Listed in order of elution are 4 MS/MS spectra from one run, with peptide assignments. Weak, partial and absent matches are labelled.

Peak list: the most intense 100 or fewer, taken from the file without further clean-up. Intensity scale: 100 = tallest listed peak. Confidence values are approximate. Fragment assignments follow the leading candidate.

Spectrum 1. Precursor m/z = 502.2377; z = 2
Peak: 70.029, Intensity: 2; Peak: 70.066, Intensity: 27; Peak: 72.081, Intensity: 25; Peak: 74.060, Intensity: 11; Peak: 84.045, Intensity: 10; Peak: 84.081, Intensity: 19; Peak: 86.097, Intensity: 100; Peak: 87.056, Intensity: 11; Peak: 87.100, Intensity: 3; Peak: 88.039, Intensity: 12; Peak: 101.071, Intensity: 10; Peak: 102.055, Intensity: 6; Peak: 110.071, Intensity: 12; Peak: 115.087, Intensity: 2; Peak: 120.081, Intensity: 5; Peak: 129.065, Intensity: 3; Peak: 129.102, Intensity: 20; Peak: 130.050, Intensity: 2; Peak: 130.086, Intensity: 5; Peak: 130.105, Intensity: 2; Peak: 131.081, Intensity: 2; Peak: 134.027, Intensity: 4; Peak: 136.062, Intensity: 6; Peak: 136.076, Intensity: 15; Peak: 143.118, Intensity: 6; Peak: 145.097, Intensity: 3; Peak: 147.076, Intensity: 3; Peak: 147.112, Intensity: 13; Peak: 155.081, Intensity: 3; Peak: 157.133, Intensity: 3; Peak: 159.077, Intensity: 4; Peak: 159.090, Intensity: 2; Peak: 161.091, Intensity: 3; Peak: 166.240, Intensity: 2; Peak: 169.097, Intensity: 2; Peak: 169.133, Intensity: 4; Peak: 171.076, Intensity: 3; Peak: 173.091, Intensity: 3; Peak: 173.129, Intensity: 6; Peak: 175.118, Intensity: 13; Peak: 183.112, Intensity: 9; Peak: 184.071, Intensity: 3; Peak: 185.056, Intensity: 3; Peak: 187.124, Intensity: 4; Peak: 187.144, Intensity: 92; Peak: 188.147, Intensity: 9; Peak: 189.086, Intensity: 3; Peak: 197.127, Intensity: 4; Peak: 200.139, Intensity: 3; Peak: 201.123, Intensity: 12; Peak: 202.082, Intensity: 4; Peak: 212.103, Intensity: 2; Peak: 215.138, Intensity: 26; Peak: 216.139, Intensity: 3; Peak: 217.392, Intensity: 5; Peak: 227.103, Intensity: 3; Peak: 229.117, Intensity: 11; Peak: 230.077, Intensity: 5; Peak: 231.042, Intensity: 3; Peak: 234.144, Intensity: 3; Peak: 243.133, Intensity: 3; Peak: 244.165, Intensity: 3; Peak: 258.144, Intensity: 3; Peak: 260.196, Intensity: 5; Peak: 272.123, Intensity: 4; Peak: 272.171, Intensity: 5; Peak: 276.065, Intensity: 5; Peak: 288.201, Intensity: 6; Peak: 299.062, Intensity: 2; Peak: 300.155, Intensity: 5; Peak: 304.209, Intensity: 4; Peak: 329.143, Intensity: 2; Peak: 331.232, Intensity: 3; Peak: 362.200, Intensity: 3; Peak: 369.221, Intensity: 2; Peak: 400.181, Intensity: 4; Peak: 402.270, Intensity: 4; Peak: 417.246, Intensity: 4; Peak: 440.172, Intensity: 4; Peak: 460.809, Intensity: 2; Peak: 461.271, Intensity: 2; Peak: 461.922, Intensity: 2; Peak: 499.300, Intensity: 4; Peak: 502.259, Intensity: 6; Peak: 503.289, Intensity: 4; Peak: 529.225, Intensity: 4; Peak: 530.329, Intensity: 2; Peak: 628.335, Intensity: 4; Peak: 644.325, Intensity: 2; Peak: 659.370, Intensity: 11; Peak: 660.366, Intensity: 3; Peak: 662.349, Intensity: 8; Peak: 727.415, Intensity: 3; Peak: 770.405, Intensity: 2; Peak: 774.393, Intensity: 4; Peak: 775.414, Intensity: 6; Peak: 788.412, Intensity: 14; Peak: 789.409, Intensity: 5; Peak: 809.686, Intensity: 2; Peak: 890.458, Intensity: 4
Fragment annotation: y1 +R 175.12, y2 +L 288.20, y3 +E 417.25, y4 +L 530.33, y5 +E 659.37, y6 +D 774.39, b2 +ND 230.08, a1 87.06, a2 202.08, Imm-E-18 84.05, Imm-L/I 86.10, Imm-D 88.04, Imm-E 102.06, Imm-L/I isotope 87.10
Assignment: NDDELELR
Probability correct: 85%
Could also be: something else, 15%
Modified residues: none
Elemental formula: C40H66N12O18

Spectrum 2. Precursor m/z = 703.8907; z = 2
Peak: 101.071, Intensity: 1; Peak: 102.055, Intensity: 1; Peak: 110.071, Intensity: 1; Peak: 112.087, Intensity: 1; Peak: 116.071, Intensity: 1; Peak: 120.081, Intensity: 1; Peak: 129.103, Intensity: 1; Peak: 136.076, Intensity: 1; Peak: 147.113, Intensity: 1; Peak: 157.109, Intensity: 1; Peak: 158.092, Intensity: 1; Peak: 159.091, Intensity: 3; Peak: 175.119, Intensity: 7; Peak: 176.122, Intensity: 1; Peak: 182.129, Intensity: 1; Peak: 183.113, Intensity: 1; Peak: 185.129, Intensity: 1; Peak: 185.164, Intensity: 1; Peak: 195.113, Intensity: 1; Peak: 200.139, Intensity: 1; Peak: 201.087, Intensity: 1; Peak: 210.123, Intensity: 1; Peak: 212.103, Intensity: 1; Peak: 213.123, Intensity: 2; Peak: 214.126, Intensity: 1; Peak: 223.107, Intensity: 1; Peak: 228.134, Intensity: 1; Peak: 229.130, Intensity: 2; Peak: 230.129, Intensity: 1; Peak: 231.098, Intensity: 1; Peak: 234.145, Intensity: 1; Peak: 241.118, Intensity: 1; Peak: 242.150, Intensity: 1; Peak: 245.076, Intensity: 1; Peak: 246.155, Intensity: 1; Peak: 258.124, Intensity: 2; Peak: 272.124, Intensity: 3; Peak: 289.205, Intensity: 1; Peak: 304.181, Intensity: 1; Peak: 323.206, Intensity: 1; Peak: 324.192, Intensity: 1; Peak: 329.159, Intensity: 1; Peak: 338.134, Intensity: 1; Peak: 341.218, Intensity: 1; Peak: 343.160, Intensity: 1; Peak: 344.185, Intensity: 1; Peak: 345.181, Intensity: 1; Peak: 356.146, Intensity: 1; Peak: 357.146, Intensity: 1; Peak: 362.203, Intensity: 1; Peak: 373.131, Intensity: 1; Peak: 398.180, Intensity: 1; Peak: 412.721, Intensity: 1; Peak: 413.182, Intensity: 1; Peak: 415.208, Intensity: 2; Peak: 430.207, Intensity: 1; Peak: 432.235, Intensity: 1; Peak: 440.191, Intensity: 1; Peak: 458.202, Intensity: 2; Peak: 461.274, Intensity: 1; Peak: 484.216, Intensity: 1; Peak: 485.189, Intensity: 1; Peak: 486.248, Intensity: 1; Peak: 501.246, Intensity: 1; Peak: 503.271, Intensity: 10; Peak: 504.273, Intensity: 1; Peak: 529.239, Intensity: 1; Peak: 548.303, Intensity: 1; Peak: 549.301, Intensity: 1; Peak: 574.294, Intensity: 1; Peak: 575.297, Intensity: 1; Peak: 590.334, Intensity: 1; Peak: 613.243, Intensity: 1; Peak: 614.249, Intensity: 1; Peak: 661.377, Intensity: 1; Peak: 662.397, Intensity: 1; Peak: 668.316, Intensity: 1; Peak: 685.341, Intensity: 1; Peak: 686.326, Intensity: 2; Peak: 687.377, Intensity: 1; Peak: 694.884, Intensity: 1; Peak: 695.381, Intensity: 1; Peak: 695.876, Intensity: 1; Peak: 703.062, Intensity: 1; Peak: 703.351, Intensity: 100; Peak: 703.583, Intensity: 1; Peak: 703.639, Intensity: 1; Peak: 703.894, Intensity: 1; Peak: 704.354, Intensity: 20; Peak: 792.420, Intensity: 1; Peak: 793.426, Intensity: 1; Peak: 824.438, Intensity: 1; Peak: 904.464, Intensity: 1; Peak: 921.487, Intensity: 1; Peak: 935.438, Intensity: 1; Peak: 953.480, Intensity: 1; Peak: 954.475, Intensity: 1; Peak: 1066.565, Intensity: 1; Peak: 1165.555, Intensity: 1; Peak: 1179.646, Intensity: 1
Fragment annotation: y1 +R 175.12, y5 574.29, y6 +I 687.38, y7 +H 824.44, y7^2 412.72, y8 +E 953.48, y9 +I 1066.57, y10 +L 1179.65, b2 +QV 228.13, b3 +L 341.22, y1-18 157.11, y1-17 158.09, b2-18 210.12, b3-18 323.21, b3-17 324.19, a1 101.07, a2 200.14, p-18^2 694.88, p-17^2 695.38, p^2 703.89, int NLD 343.16, Imm-E 102.06, Imm-H 110.07, Imm-R-17 112.09, y1 isotope 176.12, y5 isotope 575.30, y8 isotope 954.48
Assignment: QVLIEHIGNLDR
Probability correct: 99%
Modified residues: none
Elemental formula: C61H103N19O19

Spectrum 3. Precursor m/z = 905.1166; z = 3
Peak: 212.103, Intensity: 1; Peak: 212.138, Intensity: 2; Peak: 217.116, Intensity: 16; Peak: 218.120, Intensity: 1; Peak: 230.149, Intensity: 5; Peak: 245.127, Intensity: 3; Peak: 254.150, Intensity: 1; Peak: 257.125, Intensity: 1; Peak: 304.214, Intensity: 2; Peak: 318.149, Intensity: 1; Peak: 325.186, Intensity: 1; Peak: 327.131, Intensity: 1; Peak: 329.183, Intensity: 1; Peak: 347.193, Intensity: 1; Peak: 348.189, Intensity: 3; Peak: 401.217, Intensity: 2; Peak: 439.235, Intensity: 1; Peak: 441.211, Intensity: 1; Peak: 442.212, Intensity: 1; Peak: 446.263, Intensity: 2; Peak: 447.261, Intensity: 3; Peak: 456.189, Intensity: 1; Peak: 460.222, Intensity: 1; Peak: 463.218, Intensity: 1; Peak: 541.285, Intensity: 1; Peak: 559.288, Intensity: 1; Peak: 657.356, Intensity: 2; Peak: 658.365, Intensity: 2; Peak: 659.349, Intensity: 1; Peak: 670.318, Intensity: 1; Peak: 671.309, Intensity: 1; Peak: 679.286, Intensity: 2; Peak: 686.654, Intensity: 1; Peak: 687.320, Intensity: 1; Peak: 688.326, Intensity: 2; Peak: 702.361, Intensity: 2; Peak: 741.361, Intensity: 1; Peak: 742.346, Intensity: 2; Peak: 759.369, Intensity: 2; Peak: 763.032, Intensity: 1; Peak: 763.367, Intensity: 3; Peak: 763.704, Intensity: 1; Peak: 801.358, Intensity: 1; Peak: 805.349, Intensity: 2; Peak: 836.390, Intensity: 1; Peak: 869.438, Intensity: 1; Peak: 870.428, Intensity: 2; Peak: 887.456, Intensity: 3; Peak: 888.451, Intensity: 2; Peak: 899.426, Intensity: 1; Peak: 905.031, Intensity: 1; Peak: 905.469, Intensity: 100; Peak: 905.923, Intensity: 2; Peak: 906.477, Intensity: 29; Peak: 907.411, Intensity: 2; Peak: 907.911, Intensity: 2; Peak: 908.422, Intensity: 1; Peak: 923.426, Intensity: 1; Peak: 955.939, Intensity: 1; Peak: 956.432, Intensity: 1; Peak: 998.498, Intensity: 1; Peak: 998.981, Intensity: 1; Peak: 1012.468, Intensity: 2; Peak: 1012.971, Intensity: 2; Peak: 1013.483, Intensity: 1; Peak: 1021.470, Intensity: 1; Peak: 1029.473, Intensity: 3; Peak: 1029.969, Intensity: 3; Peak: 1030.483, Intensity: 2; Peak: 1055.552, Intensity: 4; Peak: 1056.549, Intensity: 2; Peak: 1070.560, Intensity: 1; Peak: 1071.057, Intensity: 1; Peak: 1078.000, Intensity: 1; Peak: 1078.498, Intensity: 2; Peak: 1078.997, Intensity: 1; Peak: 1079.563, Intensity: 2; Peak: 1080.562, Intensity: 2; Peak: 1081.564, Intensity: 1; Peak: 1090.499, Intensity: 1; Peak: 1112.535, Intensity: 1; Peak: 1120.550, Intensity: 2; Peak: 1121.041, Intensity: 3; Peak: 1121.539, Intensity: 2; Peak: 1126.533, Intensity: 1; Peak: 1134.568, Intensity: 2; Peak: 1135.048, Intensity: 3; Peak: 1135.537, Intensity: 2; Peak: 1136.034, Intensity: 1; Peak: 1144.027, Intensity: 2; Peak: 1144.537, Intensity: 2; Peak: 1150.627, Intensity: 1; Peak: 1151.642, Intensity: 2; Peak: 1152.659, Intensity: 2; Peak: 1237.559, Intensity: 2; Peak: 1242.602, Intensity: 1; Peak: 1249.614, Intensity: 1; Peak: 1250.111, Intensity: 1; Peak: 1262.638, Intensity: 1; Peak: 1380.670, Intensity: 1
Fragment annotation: y2 +PT 217.12, y11 1262.64, y20^2 1120.55, y22^2 +PF 1242.60, b2 +TK 230.15, b11 1237.56, b20^2 1144.03, b2-18 212.14, b19-18^2 1078.00, b19-17^2 1078.50, b20-18^2 1135.05, p-17^3 899.43, int NPL 325.19, int PWGD 456.19, y2 isotope 218.12, b19-17^2 isotope 1079.00, y20^2 isotope 1121.04, y20^2 2nd isotope 1121.54, b20^2 isotope 1144.54
Assignment: TKPFPWGDGNHTLFHNSHVNPLPT
Probability correct: 90%
Modified residues: none
Elemental formula: C125H177N35O34

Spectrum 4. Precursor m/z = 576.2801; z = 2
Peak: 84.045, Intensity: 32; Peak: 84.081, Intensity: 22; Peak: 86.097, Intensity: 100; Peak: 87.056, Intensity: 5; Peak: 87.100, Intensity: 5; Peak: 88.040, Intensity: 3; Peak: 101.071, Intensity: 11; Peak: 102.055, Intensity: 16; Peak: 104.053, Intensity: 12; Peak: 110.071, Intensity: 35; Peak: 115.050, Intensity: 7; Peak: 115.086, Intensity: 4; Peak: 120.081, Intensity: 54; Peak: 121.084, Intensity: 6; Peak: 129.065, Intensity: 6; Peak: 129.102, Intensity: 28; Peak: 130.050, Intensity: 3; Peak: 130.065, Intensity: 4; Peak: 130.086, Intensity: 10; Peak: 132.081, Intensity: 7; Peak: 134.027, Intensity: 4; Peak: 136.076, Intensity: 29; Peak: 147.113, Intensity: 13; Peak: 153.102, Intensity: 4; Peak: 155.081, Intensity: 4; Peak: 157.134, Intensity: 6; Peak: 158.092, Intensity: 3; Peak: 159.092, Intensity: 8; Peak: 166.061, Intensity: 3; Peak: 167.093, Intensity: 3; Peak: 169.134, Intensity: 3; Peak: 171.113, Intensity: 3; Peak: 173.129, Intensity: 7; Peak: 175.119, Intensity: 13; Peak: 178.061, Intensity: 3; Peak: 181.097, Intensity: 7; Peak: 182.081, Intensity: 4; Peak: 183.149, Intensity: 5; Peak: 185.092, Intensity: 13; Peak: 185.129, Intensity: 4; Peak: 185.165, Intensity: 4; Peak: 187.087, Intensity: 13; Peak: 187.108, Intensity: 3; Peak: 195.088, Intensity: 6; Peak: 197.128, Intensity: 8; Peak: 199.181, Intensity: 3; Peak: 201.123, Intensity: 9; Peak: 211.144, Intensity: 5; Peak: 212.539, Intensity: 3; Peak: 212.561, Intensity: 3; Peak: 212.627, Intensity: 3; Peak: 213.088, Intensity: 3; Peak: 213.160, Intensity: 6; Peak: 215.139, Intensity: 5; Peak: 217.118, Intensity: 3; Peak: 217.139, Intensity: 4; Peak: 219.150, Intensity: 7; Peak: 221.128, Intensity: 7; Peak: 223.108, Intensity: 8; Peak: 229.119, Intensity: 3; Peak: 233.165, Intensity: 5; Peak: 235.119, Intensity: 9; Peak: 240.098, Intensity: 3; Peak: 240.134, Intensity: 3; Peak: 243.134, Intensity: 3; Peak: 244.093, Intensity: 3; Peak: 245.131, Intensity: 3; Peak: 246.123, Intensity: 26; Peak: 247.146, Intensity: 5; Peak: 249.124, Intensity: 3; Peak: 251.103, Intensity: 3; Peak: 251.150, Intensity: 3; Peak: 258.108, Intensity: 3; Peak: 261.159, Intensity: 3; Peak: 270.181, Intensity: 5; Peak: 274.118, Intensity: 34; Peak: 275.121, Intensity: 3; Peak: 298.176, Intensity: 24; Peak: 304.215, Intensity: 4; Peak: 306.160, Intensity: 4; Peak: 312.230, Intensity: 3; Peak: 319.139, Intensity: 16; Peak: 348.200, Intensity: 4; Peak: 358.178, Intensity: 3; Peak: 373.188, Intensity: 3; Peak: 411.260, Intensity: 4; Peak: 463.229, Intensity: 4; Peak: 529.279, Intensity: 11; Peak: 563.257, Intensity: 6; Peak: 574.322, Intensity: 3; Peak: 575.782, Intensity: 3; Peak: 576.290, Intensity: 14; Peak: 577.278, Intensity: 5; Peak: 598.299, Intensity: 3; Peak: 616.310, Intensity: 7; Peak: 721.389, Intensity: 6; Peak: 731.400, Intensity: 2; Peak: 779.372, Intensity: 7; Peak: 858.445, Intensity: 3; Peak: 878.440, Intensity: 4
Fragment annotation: y1 +Y 182.08, y2 +H 319.14, y4 +PL 529.28, y5 +S 616.31, y6 +Y 779.37, y7 +V 878.44, b2 +SW 274.12, b3 +V 373.19, y5-18 598.30, a2 246.12, int SPL 298.18, int PLH 348.20, Imm-L/I 86.10, Imm-H 110.07, Imm-Y 136.08, Imm-W 159.09, Imm-L/I isotope 87.10, b2 isotope 275.12
Assignment: SWVYSPLHY
Probability correct: 80%
Could also be: something else, 20%

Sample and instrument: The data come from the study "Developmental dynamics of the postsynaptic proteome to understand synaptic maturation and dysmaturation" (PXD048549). The study covers Callithrix jacchus and Mus musculus. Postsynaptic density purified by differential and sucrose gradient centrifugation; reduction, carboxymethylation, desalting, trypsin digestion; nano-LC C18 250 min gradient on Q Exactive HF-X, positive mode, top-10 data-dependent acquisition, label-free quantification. Sample details: health: normal; time: adult; extract: postsynaptic density fraction. The proteins had been digested by trypsin. Note that the data were acquired on Q Exactive HF-X with HCD fragmentation.